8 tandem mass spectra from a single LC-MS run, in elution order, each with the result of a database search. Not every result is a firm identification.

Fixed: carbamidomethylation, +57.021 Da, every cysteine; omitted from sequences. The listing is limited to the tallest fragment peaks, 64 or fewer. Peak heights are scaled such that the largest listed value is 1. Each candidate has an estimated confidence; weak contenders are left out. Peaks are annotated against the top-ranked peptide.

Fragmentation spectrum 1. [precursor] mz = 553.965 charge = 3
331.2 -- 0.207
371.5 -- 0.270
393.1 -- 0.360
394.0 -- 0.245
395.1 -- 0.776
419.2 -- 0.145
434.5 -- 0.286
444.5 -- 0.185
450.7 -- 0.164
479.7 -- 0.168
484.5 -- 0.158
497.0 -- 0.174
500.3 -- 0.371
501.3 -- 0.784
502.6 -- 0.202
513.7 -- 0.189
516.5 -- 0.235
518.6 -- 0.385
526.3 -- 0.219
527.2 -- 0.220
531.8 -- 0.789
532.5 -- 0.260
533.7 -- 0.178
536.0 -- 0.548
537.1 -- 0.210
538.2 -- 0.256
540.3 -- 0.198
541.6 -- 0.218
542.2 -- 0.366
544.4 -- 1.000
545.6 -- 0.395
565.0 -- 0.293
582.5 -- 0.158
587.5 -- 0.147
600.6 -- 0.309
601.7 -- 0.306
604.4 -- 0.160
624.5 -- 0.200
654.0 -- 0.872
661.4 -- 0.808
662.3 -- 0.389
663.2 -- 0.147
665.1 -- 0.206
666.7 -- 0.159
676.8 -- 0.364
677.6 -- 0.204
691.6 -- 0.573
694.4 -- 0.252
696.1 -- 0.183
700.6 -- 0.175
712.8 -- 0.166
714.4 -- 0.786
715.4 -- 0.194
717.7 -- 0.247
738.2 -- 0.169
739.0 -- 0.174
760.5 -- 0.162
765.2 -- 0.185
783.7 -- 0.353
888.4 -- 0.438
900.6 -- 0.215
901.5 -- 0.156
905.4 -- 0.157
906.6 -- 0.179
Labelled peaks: 331.2 is y3 | 450.7 is b9^2 | 500.3 is b10^2 | 604.4 is y5 | 661.4 is y6 | 662.3 is y6 13C | 760.5 is y7 | 900.6 is b9 | 901.5 is b9 13C
Proposed peptide: LALGGTCLNVGCIPSK
Match confidence: likely, 70%
Runners-up: IALGGTCLNVGCIPSK [unlikely, 20%]

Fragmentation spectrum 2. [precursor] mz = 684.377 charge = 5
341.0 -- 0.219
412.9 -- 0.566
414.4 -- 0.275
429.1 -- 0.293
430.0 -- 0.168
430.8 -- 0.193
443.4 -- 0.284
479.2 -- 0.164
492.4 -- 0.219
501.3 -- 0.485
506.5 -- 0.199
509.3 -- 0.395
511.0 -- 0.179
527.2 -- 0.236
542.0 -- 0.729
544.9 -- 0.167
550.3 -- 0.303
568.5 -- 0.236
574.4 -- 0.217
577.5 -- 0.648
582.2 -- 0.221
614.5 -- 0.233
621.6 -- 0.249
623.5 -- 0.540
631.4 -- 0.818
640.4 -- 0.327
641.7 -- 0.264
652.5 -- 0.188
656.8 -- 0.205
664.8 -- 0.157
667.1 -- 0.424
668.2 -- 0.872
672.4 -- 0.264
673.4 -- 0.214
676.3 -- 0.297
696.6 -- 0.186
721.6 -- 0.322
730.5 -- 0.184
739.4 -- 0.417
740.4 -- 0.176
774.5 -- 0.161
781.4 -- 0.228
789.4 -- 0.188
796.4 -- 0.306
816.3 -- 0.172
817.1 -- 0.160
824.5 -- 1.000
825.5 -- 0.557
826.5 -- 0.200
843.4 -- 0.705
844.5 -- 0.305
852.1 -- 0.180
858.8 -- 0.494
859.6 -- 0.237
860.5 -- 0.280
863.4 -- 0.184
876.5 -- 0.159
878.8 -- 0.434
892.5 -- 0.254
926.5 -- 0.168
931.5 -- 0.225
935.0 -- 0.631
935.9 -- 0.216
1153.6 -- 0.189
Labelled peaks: 412.9 is y8^2 | 414.4 is y4 | 501.3 is y5 | 582.2 is b7-H2O | 614.5 is y6 | 668.2 is y14^2 | 774.5 is y17^2 | 816.3 is b20^2 | 824.5 is y8 | 825.5 is y8 13C | 843.4 is b10 | 844.5 is b10 13C | 852.1 is b21^2 | 1153.6 is b14
Proposed peptide: LTEGGAATAAPAAAPAPAAAAPAAAAPAAAEAPILSPAAR
Match confidence: probable, 90%
Chemical formula: C150H245N43O48
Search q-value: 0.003
Residues whose order the peaks leave open: L1-A10, P11-A14, P15-A20, P22-A23, P27-A32, P33-I34, P37-R40

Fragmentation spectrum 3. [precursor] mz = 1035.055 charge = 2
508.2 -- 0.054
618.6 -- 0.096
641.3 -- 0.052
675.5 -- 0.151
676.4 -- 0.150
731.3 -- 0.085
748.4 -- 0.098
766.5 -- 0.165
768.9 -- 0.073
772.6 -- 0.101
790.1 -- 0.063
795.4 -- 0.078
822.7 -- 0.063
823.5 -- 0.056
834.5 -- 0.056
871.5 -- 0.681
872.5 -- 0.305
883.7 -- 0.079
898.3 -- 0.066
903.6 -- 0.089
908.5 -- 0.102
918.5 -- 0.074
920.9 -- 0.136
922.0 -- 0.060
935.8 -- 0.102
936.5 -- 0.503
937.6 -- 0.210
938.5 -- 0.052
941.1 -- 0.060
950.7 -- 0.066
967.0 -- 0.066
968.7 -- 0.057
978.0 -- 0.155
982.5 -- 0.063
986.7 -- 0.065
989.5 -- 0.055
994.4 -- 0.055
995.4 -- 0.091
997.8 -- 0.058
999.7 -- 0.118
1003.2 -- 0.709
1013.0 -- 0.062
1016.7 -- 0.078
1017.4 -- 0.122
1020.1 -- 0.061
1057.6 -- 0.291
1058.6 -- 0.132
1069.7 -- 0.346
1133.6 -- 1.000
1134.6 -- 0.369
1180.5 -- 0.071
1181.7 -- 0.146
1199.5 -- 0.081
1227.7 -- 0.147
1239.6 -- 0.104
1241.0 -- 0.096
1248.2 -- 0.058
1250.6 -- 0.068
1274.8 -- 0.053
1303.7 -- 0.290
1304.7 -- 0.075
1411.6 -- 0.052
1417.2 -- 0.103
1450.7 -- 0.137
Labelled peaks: 748.4 is b6-H2O | 766.5 is b6 | 790.1 is y14^2 | 795.4 is y7 | 908.5 is y8 | 918.5 is b8-H2O | 936.5 is b8 | 937.6 is b8 13C | 1133.6 is y10 | 1134.6 is y10 13C | 1274.8 is b11 | 1303.7 is y12 | 1304.7 is y12 13C | 1450.7 is y13
Proposed peptide: FITEKFGIPQISTGDM(ox)LR
Match confidence: probable, 90%
Chemical formula: C93H149N23O28S
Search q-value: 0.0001
Residues whose order the peaks leave open: F1-E4, G7-I8, P9-Q10, S12-R18

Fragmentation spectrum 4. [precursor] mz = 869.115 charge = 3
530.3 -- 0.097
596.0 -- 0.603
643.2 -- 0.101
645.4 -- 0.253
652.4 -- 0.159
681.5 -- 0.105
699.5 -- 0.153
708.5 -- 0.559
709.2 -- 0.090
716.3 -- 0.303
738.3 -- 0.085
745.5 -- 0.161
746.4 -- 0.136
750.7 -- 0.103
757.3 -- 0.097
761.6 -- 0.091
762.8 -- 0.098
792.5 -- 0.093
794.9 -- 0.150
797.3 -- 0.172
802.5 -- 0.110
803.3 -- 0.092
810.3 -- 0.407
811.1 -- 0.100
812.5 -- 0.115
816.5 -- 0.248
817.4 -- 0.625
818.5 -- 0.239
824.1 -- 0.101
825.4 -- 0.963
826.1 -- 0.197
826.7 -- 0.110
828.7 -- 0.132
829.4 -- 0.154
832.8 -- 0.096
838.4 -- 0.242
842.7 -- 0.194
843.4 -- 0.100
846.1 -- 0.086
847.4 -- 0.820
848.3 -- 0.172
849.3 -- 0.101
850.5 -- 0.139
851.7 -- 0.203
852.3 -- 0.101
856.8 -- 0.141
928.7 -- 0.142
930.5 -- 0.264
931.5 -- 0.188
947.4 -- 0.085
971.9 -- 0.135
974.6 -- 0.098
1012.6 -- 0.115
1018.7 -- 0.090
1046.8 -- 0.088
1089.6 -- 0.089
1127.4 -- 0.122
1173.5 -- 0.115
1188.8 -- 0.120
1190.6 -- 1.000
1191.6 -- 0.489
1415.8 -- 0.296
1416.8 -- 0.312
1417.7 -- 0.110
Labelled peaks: 530.3 is y5 or b5 | 596.0 is y11^2 | 645.4 is y6 | 708.5 is b13^2 | 716.3 is y7 | 745.5 is b7 | 816.5 is y15^2 | 817.4 is y8 | 818.5 is y8 13C | 829.4 is b15-H2O^2 | 838.4 is b15^2 | 930.5 is y9 | 931.5 is y9 13C | 974.6 is b9 | 1089.6 is b10 | 1190.6 is y11 | 1191.6 is y11 13C | 1415.8 is b13 | 1416.8 is b13 13C
Proposed peptide: IELSSSQQTDVNLPYITADQTGPK
Match confidence: probable, 90%
Chemical formula: C112H181N29O42
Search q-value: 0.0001
Residues whose order the peaks leave open: I1-Q7, Q8-T9, V11-L13, P14-Y15, D19-K24

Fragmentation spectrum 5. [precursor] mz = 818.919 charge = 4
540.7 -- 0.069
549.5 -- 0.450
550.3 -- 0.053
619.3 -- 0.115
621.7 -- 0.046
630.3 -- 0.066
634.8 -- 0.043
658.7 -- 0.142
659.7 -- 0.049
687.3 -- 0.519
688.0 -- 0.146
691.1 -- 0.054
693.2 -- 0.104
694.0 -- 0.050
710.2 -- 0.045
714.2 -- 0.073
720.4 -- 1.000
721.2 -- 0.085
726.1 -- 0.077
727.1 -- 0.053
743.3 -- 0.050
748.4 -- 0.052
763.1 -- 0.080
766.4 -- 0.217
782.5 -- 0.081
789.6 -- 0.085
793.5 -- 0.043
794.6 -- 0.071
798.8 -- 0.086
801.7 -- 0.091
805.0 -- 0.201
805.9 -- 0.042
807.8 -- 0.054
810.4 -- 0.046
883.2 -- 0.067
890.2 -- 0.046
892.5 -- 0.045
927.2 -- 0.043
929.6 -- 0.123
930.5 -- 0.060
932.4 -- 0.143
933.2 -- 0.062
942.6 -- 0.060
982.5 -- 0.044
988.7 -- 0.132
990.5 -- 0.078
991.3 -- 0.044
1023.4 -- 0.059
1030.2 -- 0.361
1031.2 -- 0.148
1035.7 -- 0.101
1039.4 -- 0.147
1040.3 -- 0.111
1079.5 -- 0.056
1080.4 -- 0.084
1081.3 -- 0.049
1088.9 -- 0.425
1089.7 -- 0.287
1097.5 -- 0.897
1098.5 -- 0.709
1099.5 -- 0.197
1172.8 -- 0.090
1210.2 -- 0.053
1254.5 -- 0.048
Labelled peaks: 549.5 is y9^2 | 619.3 is y5 | 693.2 is b19^3 | 748.4 is y6-H2O | 766.4 is y6 | 929.6 is y7 | 930.5 is y7 13C | 932.4 is b17^2 | 982.5 is y8-H2O | 988.7 is b18^2 | 1030.2 is b19-H2O^2 | 1039.4 is b19^2 | 1080.4 is b9 or y9-NH3 | 1088.9 is b20^2 | 1097.5 is y9 | 1098.5 is y9 13C | 1172.8 is b22^2
Proposed peptide: MKKTAEDYLGEPVTEAVITVPAYFNDSQR
Match confidence: probable, 90%
Chemical formula: C145H226N36O48S
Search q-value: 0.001
Residues whose order the peaks leave open: M1-V17, P21-A22, N25-R29

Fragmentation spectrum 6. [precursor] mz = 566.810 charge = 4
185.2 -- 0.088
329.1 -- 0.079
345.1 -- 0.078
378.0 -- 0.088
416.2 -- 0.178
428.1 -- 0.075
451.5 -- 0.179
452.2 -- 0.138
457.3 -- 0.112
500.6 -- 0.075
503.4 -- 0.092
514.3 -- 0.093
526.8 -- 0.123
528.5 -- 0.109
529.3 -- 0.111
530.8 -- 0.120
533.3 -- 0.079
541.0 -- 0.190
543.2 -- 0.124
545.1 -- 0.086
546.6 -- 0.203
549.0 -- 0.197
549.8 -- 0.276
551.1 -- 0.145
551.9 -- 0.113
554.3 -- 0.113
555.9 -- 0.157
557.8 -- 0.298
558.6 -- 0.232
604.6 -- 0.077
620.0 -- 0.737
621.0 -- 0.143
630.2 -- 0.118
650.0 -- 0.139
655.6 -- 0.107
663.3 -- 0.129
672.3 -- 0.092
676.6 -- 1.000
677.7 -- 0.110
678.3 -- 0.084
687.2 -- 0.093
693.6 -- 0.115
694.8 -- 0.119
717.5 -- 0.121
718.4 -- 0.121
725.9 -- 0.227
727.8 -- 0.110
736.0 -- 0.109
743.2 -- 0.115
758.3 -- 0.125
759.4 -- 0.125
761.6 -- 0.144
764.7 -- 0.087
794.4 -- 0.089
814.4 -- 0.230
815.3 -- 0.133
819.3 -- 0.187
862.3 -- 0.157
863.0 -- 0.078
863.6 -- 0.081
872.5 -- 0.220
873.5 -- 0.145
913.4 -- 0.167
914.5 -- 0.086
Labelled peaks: 185.2 is b2 | 428.1 is b4 | 620.0 is y11^2 | 663.3 is b13^2 | 676.6 is y12^2 | 725.9 is y13^2 | 743.2 is b7 | 761.6 is y14^2 | 814.4 is b8 | 815.3 is b8 13C | 819.3 is y15^2 | 862.3 is y16^2 | 913.4 is b9 | 914.5 is b9 13C
Proposed peptide: IADQISDAVLDAIIAEDKHAR
Match confidence: confident, 99%
Chemical formula: C97H162N28O34
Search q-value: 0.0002
Residues whose order the peaks leave open: I1-A2, D3-Q4, D11-I13, I14-R21

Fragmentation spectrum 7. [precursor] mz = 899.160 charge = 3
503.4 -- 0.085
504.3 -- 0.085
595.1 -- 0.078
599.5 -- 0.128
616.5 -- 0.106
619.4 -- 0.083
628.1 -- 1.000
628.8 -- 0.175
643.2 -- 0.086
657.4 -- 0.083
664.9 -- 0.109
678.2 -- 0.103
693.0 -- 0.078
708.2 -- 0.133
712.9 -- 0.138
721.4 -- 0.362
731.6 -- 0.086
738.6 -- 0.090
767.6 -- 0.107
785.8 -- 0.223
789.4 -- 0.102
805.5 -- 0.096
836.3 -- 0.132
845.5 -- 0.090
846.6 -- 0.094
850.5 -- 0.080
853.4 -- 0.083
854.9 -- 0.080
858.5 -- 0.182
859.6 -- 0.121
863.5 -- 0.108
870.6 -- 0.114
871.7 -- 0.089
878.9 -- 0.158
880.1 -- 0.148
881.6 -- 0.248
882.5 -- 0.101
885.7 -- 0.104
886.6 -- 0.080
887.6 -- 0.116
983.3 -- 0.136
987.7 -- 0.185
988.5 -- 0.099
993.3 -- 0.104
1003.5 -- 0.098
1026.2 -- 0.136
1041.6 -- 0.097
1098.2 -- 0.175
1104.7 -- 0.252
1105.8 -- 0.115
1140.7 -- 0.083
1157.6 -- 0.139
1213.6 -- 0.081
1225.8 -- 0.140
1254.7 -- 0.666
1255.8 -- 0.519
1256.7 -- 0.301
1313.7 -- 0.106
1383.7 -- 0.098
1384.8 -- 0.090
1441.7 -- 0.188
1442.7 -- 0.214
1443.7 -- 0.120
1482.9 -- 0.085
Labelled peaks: 616.5 is y6 | 628.1 is y12^2 | 721.4 is b13^2 | 789.4 is b15-H2O^2 or y15-H2O^2 | 854.9 is b16^2 | 858.5 is y8 | 859.6 is y8 13C | 983.3 is y19^2 | 987.7 is y9 | 988.5 is y9 13C | 1003.5 is b9 | 1157.6 is y11 | 1213.6 is b11 | 1254.7 is y12 | 1255.8 is y12 13C | 1383.7 is y13 | 1384.8 is y13 13C | 1441.7 is b13 | 1482.9 is y14
Proposed peptide: IDM(ox)INQGKSPIVEPGLEELLAEGVK
Match confidence: probable, 90%
Chemical formula: C118H199N29O40S
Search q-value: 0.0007
Residues whose order the peaks leave open: I1-Q6, G7-S9, P10-I11, G15-L16, E18-L19, L20-K25

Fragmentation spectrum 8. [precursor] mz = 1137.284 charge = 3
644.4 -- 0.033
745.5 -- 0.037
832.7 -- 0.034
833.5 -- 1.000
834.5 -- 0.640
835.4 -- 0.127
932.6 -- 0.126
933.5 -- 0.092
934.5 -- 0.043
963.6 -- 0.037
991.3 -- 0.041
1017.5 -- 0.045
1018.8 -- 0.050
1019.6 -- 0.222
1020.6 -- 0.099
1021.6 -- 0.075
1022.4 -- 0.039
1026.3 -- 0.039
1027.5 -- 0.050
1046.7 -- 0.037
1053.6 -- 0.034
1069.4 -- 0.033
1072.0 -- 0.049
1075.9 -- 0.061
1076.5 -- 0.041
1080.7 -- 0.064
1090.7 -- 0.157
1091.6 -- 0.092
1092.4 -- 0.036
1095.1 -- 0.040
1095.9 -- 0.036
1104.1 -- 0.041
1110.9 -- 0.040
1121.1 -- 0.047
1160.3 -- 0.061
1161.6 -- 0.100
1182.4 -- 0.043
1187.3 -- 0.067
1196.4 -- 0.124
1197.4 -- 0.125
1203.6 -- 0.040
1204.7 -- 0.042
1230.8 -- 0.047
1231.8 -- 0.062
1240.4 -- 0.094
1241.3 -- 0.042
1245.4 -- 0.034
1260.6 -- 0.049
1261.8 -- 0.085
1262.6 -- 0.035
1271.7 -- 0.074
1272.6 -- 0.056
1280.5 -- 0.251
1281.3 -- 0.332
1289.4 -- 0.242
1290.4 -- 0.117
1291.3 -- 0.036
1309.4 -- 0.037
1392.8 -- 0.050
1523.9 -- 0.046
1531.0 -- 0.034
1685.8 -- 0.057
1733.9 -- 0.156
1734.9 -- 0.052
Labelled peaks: 833.5 is y9 | 834.5 is y9 13C | 932.6 is y10 | 1019.6 is y11 | 1020.6 is y11 13C | 1026.3 is b21^2 | 1075.9 is b22^2 | 1090.7 is y12 | 1091.6 is y12 13C | 1104.1 is b23^2 | 1196.4 is b25^2 | 1203.6 is y13 | 1260.6 is y14 | 1280.5 is b27-H2O^2 | 1289.4 is b27^2
Proposed peptide: EILDSRGNPTVEAVVTLAGGAVGIASVPSGASTGTR
Match confidence: probable, 90%
Chemical formula: C144H245N43O52
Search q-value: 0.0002
Residues whose order the peaks leave open: E1-A21, P28-R36

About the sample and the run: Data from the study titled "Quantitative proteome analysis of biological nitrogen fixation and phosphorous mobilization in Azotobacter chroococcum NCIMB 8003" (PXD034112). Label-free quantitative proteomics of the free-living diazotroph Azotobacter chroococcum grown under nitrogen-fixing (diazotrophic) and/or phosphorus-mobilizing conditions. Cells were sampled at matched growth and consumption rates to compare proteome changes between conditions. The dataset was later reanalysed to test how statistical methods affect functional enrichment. Cells washed in phosphate buffer, sonicated, proteins precipitated with 2D Clean-Up kit, resuspended in urea buffer; label-free LC-MS/MS on Orbitrap Fusion. Sample conditions: organism: Azotobacter chroococcum; strain: NCIMB 8003; material: cells. The sample was digested using trypsin. Instrument: Orbitrap Fusion, CID. MS2 resolution: low (0.5 m/z tolerance).